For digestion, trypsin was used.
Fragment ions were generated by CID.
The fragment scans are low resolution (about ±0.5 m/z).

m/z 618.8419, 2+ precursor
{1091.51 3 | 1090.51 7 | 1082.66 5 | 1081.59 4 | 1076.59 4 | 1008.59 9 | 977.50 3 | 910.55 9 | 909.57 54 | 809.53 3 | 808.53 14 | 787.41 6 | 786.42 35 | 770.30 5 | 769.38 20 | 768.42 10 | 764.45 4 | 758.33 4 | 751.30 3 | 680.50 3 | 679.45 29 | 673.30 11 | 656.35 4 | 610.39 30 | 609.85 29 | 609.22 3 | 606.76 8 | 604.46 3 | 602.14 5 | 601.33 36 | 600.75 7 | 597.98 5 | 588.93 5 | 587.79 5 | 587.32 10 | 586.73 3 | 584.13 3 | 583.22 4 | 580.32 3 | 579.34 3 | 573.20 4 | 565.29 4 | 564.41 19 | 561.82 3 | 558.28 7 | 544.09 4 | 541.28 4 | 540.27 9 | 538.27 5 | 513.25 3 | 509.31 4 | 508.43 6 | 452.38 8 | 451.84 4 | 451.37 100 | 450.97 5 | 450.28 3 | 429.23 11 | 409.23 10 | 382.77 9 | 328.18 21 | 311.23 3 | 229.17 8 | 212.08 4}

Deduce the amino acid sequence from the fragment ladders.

Precursor (2+) at m/z 618.8419: neutral mass 1235.669 Da.

y-ion ladder, read starting at the C-terminus, from H2O plus a proton (19.018):
y1 451.37: +432.35 = K(+304.21)
y2 564.41: +113.04 = L/I
y3 679.45: +115.04 = D
y4 808.53: +129.08 = E
y5 909.57: +101.04 = T
y6 1008.59: +99.02 = V
Last y ion to whole peptide (MH+): 228.09 = a mass that would fit D + L/I, or E + V, or M + P, or N + N

b series, N-terminal residue first, counted from a proton (1.007):
b2 229.17: +228.16 = a mass that would fit D + L/I, or E + V, or M + P, or N + N
b3 328.18: +99.01 = V
b4 429.23: +101.05 = T
b5 558.28: +129.05 = E
b6 673.30: +115.02 = D
b7 786.42: +113.12 = L/I
Interval from the last b ion to the full peptide (MH+ less H2O): 432.25 = K(+304.21)

Together the steps give {228.16}VTEDLK[TMTpro], with each open stretch written as its mass. Mass does not tell L from I, so L stands for either.

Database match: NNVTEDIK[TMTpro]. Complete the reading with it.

Gap 228.16 -> NN (228.086)
Its calculated mass is 1235.668 Da, and the precursor gives 1235.669.

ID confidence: 0.99
Labelled peaks:
- b2-NH3, 212.08
- b2, 229.17
- b3-NH3, 311.23
- b3, 328.18
- b4, 429.23
- y1, 451.37
- b5-H2O, 540.27
- b5, 558.28
- y7^2+, 561.82
- y2, 564.41
- y2 13C, 565.29
- p-H2O^2+, 609.85
- b6-NH3, 656.35
- b6, 673.30
- y3, 679.45
- y3 13C, 680.50
- b7-H2O, 768.42
- b7-NH3, 769.38
- b7-NH3 13C, 770.30
- b7, 786.42
- b7 13C, 787.41
- y4, 808.53
- y4 13C, 809.53
- y5, 909.57
- y5 13C, 910.55
- y6, 1008.59